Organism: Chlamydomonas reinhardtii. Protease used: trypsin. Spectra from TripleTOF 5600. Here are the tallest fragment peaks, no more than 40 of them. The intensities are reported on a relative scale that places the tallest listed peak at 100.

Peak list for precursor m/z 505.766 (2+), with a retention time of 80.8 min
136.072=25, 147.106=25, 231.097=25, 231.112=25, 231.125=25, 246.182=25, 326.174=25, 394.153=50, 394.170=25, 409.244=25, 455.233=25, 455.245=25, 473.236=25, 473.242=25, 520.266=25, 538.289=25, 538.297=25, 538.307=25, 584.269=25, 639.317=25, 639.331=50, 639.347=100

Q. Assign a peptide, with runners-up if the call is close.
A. (pyro)-QFLTEYVK
Probability: 99%

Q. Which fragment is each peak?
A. 246.182 y2 +VK | 409.244 y3 +Y | 538.289 y4 +E | 639.331 y5 +T | 473.242 b4 | 455.233 b4-H2O | 584.269 b5-H2O | 231.112 a2

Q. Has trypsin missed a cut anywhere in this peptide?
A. There are none.